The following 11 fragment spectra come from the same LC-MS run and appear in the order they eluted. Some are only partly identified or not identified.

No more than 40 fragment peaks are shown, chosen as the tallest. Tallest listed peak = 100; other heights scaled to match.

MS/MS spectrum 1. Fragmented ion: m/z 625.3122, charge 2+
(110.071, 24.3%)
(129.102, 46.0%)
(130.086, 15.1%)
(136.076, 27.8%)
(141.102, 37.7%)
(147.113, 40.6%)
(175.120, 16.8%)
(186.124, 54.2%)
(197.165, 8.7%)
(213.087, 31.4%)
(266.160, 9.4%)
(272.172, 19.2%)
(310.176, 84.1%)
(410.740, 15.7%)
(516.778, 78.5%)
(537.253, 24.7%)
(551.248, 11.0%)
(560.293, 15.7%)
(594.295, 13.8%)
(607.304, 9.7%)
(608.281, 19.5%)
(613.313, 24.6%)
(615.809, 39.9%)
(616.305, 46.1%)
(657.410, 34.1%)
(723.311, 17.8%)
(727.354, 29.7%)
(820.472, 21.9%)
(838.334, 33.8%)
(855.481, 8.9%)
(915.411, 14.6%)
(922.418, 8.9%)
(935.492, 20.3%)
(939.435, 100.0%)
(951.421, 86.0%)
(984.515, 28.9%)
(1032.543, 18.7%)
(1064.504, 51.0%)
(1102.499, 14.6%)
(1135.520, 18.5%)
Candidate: ESPDYGSLKPR via the M+1 peak
How sure: probable
Runners-up: none in contention
Theoretical neutral mass: 1247.6146 Da
Intensity explained: 29%
Bond coverage: 7 of 10
Stretches of unproven order: G6-K9
Annotated peaks:
| m/z | ion |
|---|---|
| 516.778 | y9²⁺ |
| 616.305 | p-NH3²⁺ |
| 615.809 | p-H2O²⁺ |
| 657.410 | y6 |
| 136.076 | Y immonium |
| 820.472 | y7 |
| 935.492 | y8 |
| 272.172 | y2 |
| 1032.543 | y9 |
| 175.120 | y1 |
| 410.740 | y7²⁺ |
| 560.293 | y10²⁺ |

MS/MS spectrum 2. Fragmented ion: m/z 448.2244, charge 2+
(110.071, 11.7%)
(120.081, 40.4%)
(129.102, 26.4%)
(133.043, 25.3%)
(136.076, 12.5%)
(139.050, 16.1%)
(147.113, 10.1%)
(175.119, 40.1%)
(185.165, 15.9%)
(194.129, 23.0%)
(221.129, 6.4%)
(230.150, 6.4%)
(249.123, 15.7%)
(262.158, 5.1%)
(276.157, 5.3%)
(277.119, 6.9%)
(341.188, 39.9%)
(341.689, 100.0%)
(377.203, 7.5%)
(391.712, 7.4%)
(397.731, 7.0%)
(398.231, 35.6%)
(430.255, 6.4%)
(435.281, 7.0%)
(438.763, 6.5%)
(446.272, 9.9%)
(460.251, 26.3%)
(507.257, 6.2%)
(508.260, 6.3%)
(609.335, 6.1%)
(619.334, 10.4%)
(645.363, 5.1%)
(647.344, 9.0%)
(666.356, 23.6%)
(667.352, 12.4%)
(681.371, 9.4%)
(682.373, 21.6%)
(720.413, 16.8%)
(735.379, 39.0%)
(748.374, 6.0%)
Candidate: FEEITKE
How sure: uncertain
Runners-up: none in contention
Annotated peaks:
| m/z | ion |
|---|---|
| 120.081 | F immonium |
| 249.123 | a2 |
| 619.334 | y5 |
| 377.203 | y3 |
| 277.119 | b2 |
| 748.374 | b6 |
| 276.157 | y2 |

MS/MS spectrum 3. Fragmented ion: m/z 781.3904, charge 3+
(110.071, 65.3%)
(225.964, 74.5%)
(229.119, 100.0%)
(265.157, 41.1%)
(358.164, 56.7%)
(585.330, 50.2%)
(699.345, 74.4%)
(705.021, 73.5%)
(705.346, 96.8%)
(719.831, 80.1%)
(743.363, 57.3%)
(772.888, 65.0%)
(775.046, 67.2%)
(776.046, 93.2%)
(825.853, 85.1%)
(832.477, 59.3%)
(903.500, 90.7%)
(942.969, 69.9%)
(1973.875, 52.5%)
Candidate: LDEVEKDSEQHQAVVDGLTTK via the M+1 peak
How sure: probable
Runners-up: none in contention
Theoretical neutral mass: 2340.1445 Da
Intensity explained: 53%
Bond coverage: 6 of 20
Stretches of unproven order: E5-Q12, V14-K21
Annotated peaks:
| m/z | ion |
|---|---|
| 229.119 | b2 |
| 903.500 | y9 |
| 719.831 | b12²⁺ |
| 705.021 | y19³⁺ |
| 942.969 | y17²⁺ |
| 775.046 | p-H2O³⁺ |
| 110.071 | H immonium |
| 832.477 | y8 |
| 743.363 | y20³⁺ |
| 358.164 | b3 |

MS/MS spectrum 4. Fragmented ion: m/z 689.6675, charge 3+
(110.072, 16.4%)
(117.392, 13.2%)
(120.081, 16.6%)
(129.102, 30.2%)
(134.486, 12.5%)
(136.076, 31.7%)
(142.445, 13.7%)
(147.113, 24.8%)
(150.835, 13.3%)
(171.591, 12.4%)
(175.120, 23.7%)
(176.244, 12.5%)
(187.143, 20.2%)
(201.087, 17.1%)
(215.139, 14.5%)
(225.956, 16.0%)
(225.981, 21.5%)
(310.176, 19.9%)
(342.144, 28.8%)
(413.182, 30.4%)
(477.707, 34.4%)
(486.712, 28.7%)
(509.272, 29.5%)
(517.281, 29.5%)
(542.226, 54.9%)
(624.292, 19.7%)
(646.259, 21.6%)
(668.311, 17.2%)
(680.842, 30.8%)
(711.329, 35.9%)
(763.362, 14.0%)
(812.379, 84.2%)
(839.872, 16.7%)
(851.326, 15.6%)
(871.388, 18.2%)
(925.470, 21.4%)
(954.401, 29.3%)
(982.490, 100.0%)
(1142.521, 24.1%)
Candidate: GSYHGGSPQTLGLTSN[+0.9840]AQYK
How sure: secure
Runners-up: none in contention
Theoretical neutral mass: 2065.9705 Da
Precursor error: +4.9 ppm
Intensity explained: 58%
Bond coverage: 10 of 19
Stretches of unproven order: G1-S7, P8-T10, A17-Q18
Annotated peaks:
| m/z | ion |
|---|---|
| 982.490 | y9 |
| 812.379 | y7 |
| 711.329 | y6 |
| 477.707 | b10-H2O²⁺ |
| 136.076 | Y immonium |
| 129.102 | y1-H2O |
| 509.272 | y4 |
| 954.401 | b10-H2O |
| 486.712 | b10²⁺ |
| 147.113 | y1 |
| 1142.521 | b12 |
| 646.259 | b7 |
| 925.470 | y8 |
| 187.143 | TL-CO internal |
| 310.176 | y2 |
| 624.292 | y5 |
| 110.072 | H immonium |
| 215.139 | TL internal |

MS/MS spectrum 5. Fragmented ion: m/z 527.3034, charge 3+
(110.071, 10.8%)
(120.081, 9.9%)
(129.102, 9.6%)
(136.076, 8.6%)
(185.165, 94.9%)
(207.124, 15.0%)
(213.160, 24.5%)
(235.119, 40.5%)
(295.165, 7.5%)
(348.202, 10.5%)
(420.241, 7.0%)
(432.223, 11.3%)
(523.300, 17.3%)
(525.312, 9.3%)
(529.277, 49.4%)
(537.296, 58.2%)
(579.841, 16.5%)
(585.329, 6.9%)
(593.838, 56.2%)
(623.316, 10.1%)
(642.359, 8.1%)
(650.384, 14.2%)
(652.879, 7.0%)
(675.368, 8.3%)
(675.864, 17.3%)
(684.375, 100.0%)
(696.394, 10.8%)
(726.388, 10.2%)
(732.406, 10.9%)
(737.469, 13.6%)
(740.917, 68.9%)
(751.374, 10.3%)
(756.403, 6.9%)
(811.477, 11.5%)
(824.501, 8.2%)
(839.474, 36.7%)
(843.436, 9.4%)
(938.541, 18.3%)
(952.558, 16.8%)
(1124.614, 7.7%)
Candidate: VLSRPLASNLPHLY
How sure: secure
Runners-up: none in contention
Theoretical neutral mass: 1578.8882 Da
Precursor error: +0.1 ppm
Intensity explained: 63%
Bond coverage: 9 of 13
Stretches of unproven order: S3-R4, P5-A7, L13-Y14
Annotated peaks:
| m/z | ion |
|---|---|
| 684.375 | y12²⁺ |
| 185.165 | a2 |
| 740.917 | y13²⁺ |
| 529.277 | y4 |
| 235.119 | PH internal |
| 213.160 | b2 |
| 938.541 | b9 |
| 675.864 | y12-NH3²⁺ |
| 207.124 | PH-CO internal |
| 737.469 | b7 |
| 432.223 | y3 |
| 732.406 | y13-NH3²⁺ |
| 110.071 | H immonium |
| 348.202 | LPH internal |
| 843.436 | y7 |
| 136.076 | Y immonium |
| 675.368 | y12-H2O²⁺ |
| 824.501 | b8 |
| 642.359 | y5 |
| 1124.614 | y10 |
| 295.165 | y2 |
| 756.403 | y6 |

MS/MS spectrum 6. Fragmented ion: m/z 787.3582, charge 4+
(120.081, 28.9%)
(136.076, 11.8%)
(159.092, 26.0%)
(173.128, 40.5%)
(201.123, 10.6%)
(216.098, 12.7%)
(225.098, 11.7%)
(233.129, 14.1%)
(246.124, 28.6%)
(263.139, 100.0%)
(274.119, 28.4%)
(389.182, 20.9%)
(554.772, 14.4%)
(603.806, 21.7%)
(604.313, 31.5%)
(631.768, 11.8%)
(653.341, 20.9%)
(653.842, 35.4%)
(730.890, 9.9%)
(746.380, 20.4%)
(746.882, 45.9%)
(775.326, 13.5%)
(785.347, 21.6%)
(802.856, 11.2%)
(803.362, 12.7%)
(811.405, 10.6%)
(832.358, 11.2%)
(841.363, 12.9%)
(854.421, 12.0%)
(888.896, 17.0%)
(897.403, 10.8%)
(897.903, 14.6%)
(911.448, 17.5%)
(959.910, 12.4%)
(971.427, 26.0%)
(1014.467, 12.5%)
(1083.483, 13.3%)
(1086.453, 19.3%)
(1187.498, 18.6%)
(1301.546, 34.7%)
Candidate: SHHEFHPENFLNDQGEFVKPEAFM[+15.9949]PF
How sure: uncertain
Runners-up: none in contention
Annotated peaks:
| m/z | ion |
|---|---|
| 263.139 | y2 |
| 120.081 | F immonium |
| 775.326 | b6 |
| 959.910 | b16²⁺ |
| 631.768 | b10²⁺ |
| 225.098 | b2 |

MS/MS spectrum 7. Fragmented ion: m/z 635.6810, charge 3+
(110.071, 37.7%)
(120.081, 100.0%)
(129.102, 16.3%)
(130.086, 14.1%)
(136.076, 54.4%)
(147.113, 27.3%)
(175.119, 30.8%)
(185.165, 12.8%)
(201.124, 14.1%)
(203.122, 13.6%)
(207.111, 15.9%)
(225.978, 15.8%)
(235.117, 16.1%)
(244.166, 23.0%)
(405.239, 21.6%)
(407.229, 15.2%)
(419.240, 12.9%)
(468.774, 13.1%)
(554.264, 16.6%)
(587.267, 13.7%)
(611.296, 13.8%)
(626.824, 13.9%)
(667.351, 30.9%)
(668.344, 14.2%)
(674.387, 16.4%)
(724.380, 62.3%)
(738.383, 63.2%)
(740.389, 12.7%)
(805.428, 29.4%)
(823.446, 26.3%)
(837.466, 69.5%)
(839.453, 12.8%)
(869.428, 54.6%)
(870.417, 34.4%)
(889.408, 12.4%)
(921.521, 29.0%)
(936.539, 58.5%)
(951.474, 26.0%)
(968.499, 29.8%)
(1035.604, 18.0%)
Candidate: LLSHC[+57.0215]ILVVMAIM[+15.9949]YPK via the M+1 peak
How sure: secure
Runners-up: none in contention
Theoretical neutral mass: 1903.0134 Da
Intensity explained: 66%
Bond coverage: 11 of 15
Stretches of unproven order: L1-C5
Annotated peaks:
| m/z | ion |
|---|---|
| 837.466 | b7 |
| 738.383 | y6 |
| 724.380 | b6 |
| 936.539 | b8 |
| 869.428 | y7 |
| 136.076 | Y immonium |
| 110.071 | H immonium |
| 667.351 | y5 |
| 968.499 | y8 |
| 805.428 | y7-CH4SO |
| 147.113 | y1 |
| 951.474 | y8-NH3 |
| 244.166 | y2 |
| 1035.604 | b9 |
| 554.264 | y4 |
| 674.387 | y6-CH4SO |
| 129.102 | y1-H2O |
| 407.229 | y3 |
| 130.086 | y1-NH3 |
| 201.124 | LS internal |
| 611.296 | b5 |
| 468.774 | b8²⁺ |
| 419.240 | b7²⁺ |
| 740.389 | b13-H2O²⁺ |

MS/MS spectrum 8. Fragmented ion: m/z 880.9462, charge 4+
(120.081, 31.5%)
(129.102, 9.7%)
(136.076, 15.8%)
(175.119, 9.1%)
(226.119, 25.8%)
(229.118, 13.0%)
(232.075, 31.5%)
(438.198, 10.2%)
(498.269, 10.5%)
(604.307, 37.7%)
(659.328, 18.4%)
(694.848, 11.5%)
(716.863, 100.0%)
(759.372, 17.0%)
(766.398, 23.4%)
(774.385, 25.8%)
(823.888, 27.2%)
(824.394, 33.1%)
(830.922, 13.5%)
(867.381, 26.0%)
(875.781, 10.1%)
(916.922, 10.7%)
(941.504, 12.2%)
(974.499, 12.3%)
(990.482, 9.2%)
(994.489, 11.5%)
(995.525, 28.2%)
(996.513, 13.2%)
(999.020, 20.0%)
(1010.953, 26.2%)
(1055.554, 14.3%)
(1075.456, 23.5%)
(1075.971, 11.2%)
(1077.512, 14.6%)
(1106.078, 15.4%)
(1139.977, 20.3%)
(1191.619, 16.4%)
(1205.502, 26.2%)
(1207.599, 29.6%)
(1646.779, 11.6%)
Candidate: RPPLSEFFLDDAEEIVEVPQPDPNTPKPEGR via the M+2 peak
How sure: probable
Runners-up: none in contention
Theoretical neutral mass: 3517.7365 Da
Intensity explained: 57%
Bond coverage: 11 of 30
Stretches of unproven order: R1-F8, L9-D11, I15-V16, P19-Q20, P21-D22, P23-G30
Annotated peaks:
| m/z | ion |
|---|---|
| 716.863 | y13²⁺ |
| 604.307 | y11²⁺ |
| 824.394 | b14²⁺ iso1 |
| 120.081 | F immonium |
| 1207.599 | y11 |
| 995.525 | y9 |
| 823.888 | b14²⁺ |
| 226.119 | PQ internal |
| 766.398 | y14²⁺ |
| 659.328 | b11²⁺ |
| 759.372 | b13²⁺ |
| 830.922 | y15²⁺ |
| 229.118 | LD internal |
| 974.499 | b8 |
| 1646.779 | b14 |
| 994.489 | b17²⁺ |
| 694.848 | b12²⁺ |
| 498.269 | y9²⁺ |
| 438.198 | PQPD internal |
| 175.119 | y1 |

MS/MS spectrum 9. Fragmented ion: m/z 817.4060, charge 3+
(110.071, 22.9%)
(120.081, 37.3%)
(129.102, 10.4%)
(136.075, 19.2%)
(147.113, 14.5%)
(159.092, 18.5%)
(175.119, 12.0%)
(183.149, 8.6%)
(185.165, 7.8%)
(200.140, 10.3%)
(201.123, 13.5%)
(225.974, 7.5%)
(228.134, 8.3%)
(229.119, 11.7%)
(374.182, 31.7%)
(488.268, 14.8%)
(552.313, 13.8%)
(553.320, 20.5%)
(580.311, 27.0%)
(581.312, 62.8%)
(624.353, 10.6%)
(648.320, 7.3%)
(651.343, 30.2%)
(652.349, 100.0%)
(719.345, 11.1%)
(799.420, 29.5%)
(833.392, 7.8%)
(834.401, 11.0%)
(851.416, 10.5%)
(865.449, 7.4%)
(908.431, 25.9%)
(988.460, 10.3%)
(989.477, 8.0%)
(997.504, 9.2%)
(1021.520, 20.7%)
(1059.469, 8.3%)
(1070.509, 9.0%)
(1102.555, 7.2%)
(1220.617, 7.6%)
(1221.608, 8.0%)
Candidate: TSLEQSVQDLQAQLGPYTDDLK via the M+1 peak
How sure: favoured
Runners-up: TSLEQSVQDLQ[+0.9840]AQLGPYTDDLK [outside chance]; TSLEQSVQDLQAQ[+0.9840]LGPYTDDLK [outside chance]
Annotated peaks (top candidate):
| m/z | ion |
|---|---|
| 908.431 | y8 |
| 1021.520 | y9 |
| 136.075 | Y immonium |
| 147.113 | y1 |
| 851.416 | y7 |
| 129.102 | y1-H2O |
| 988.460 | b9 |
| 1220.617 | y11 |

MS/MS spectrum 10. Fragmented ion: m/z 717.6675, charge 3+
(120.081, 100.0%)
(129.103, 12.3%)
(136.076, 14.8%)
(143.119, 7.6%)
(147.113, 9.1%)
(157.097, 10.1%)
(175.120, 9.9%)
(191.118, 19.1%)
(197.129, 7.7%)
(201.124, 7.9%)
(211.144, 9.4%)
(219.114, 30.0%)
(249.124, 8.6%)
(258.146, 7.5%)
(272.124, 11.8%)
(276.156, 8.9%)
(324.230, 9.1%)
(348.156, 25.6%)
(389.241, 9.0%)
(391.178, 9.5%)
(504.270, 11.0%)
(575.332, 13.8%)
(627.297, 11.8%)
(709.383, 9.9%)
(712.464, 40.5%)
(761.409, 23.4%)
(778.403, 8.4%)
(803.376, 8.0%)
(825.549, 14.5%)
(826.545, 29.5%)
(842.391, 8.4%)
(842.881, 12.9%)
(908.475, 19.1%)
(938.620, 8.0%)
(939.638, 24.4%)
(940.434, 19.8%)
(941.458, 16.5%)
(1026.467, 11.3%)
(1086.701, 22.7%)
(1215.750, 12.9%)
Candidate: VGDPVEDFNTFFSAVIDEK and a sodium ion in place of a proton (+21.982 Da), position not fixed by the fragments
How sure: probable
Runners-up: none in contention
Annotated peaks:
| m/z | ion |
|---|---|
| 120.081 | F immonium |
| 348.156 | PVE[+21.9819] internal |
| 761.409 | y7 |
| 940.434 | y16²⁺ |
| 908.475 | y8 |
| 129.103 | a2 |
| 627.297 | y16³⁺ |
| 272.124 | b3 |
| 1026.467 | y18²⁺ |
| 504.270 | y4 |
| 157.097 | b2 |
| 391.178 | y3 |
| 147.113 | y1 |
| 276.156 | y2 |
| 249.124 | TF internal |
| 842.391 | y14²⁺ |
| 197.129 | PV internal |
| 258.146 | y2-H2O |

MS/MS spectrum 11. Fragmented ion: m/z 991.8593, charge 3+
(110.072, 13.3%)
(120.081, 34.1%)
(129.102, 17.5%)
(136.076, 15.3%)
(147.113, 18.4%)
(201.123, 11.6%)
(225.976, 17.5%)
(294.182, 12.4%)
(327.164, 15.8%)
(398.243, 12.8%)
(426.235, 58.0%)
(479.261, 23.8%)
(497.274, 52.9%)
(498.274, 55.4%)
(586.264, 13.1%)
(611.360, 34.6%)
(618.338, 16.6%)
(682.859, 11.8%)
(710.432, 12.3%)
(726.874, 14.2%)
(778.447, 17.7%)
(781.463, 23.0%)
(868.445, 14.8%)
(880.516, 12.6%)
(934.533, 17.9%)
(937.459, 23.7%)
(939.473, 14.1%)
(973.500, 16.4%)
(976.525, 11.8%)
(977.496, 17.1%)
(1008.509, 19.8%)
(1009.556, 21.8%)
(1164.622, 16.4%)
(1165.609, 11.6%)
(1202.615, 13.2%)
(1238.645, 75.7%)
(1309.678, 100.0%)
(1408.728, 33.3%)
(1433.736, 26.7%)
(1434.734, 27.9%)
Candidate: TGPAVAPLAGVTEAESLVADNEVAVIGFFK via the M+1 peak
How sure: secure
Runners-up: none in contention
Theoretical neutral mass: 2971.5543 Da
Intensity explained: 75%
Bond coverage: 17 of 29
Stretches of unproven order: T1-A4, P7-A9, G10-V11, T12-E13, A14-L17, D20-N21, G27-F28
Annotated peaks:
| m/z | ion |
|---|---|
| 1309.678 | y12 |
| 1238.645 | y11 |
| 426.235 | b5 |
| 498.274 | y4 |
| 497.274 | b6 |
| 611.360 | y5 |
| 120.081 | F immonium |
| 1408.728 | y13 |
| 1434.734 | b16-H2O iso1 |
| 1433.736 | b16-H2O |
| 479.261 | b6-H2O |
| 781.463 | y7 |
| 1009.556 | y9 |
| 147.113 | y1 |
| 934.533 | b11 |
| 778.447 | b9 |
| 129.102 | y1-H2O |
| 1164.622 | b13 |
| 327.164 | b4 |
| 398.243 | a5 |
| 880.516 | y8 |
| 294.182 | y2 |
| 710.432 | y6 |
| 201.123 | VT internal |

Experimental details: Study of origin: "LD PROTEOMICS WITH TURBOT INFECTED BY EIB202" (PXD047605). Source species: Scophthalmus maximus. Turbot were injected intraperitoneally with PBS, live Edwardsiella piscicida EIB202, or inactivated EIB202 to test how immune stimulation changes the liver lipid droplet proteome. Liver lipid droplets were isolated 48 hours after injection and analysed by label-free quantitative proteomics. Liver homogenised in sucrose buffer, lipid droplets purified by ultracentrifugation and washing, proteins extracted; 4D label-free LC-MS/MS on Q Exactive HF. The sample: material: liver lipid droplets; time: 48 hours post-injection; treatment: PBS injection (control). Peptides were produced with trypsin as the protease. The spectra come from Q Exactive HF, and fragmentation was by HCD.